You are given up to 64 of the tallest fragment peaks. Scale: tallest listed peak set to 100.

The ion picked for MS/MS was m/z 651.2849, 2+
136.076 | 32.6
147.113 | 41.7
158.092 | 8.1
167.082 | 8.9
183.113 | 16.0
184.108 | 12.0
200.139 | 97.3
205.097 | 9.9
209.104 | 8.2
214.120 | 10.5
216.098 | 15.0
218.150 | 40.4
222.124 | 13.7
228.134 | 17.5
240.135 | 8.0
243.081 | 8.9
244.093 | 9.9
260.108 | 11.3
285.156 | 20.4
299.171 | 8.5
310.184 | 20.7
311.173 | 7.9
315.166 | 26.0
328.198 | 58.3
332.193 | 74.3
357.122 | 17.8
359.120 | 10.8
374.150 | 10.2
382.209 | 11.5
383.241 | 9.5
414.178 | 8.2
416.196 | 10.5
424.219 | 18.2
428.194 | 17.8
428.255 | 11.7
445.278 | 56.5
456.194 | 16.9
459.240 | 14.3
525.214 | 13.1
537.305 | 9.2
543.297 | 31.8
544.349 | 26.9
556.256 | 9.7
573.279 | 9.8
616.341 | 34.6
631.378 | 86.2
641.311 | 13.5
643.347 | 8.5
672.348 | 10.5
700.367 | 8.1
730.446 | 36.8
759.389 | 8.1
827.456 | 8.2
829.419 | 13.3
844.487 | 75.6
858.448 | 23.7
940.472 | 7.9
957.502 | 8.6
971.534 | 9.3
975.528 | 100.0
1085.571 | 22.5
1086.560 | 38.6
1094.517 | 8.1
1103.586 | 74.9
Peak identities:
136.076 imm. Y
147.113 y1
216.098 a2
244.093 b2
359.120 b3
424.219 y3
537.305 y4
700.367 y5
829.419 y6
Candidates, best first:
1) NEDNEYINYK (confidence 90%)
Chemical formula: C56H80N14O22
Precursor error: -1.5 ppm
Explained intensity: 11%
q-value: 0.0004
Neutral mass: 1300.555 Da
Probably mixed in: AKQMNVSVINAK, charge 2, m/z 651.86; its peaks: b2 200.139, y2 218.150, b3 328.198, y3 332.193, y4 445.278, b4 459.240, y5 544.349, b5 573.279, y6 631.378, b6 672.348, y7 730.446, y8 844.487, b8 858.448, b9 971.534, y9 975.528, y10 1103.586

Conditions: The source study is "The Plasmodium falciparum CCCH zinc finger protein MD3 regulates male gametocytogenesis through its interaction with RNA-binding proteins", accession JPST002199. Sample conditions: organism: Plasmodium falciparum. Protease used: trypsin. The technique used to fragment the peptides was HCD.